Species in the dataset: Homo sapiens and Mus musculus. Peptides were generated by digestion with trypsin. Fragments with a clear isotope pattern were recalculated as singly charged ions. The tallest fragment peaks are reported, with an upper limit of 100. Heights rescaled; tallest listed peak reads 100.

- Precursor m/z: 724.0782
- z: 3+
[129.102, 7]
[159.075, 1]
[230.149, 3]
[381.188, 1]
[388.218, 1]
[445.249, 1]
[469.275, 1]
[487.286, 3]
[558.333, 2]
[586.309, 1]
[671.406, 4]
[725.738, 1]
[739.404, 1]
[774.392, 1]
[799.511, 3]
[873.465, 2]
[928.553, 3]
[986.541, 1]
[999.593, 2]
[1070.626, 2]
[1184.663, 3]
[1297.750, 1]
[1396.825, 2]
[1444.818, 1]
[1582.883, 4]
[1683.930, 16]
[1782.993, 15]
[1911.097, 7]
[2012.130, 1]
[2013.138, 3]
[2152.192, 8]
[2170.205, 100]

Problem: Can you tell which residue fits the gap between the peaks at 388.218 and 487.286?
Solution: Spacing 99.068 -> valine (V), residue mass 99.068.

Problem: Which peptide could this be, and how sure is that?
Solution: SATKVTADVINAAEKLQVVGR [secure, 99%]

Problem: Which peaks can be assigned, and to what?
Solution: b2 (159.075); b4 (388.218); b5-H2O (469.275); b5 (487.286); y5 (558.333); b12++ (586.309); b8 (774.392); y7 (799.511); b9 (873.465); y8 (928.553); b10 (986.541); y9 (999.593); y10 (1070.626); y11 (1184.663); y12 (1297.750); y13 (1396.825); y15 (1582.883); y16 (1683.930); y17 (1782.993); y18 (1911.097); y19 (2012.130); parent (2170.205)